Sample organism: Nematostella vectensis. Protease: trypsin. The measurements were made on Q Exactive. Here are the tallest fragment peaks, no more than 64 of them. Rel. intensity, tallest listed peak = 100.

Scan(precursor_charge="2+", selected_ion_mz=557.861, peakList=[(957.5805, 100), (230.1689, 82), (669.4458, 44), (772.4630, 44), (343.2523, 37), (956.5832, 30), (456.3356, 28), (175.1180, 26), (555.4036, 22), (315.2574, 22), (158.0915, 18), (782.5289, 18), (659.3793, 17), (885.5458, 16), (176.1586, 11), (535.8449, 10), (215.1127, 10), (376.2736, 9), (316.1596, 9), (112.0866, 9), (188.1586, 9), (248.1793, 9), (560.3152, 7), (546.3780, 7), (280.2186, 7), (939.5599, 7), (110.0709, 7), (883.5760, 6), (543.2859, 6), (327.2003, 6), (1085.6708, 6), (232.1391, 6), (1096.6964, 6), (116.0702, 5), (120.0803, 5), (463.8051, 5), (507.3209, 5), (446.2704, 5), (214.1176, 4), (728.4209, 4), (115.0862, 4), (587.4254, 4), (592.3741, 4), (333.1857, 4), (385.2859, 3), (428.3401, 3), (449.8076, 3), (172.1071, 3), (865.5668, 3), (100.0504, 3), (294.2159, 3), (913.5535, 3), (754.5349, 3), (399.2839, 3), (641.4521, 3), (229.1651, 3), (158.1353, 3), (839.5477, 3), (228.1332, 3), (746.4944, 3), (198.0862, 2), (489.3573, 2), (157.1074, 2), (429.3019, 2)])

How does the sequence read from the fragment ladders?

Precursor neutral mass is 1113.707 Da (m/z 557.861, charge state 2+).

y ladder from the C-terminus, baseline water + proton = 19.018:
y1 175.1180: +156.1002 = R
y2 232.1391: +57.0211 = G
y3 333.1857: +101.0466 = T
y4 446.2704: +113.0847 = L/I
y5 560.3152: +114.0448 = N
y6 659.3793: +99.0641 = V
y7 772.4630: +113.0837 = L/I
Beyond the last y ion, up to the whole peptide (MH+): 342.25 = L/I with the terminal +229.16

b series, N-terminal end first, starting from the mass of a proton (1.007):
b1 343.2523: +342.2450 = L/I with the terminal +229.16
b2 456.3356: +113.0833 = L/I
b3 555.4036: +99.0680 = V
b4 669.4458: +114.0422 = N
b5 782.5289: +113.0831 = L/I
b6 883.5760: +101.0471 = T
Remainder from the last b ion to MH+ minus water: 213.13 = a gap that could be G + R, or N + V

The peptide that matches is [TMT6plex]-IIVNLTGR, with a calculated mass of 1113.707 Da. These steps cannot tell L from I.

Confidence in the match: secure, 99%
Annotated peaks:
112.0866,immonium R-NH3
157.1074,y1-H2O
158.0915,y1-NH3
175.1180,y1
214.1176,int. VN
215.1127,y2-NH3
228.1332,int. NL
230.1689,whole tag
232.1391,y2
315.2574,a1
316.1596,y3-NH3
327.2003,int. IVN
333.1857,y3
343.2523,b1
428.3401,a2
446.2704,y4
456.3356,b2
543.2859,y5-NH3
555.4036,b3
560.3152,y5
641.4521,a4
659.3793,y6
669.4458,b4
754.5349,a5
772.4630,y7
782.5289,b5
865.5668,b6-H2O
883.5760,b6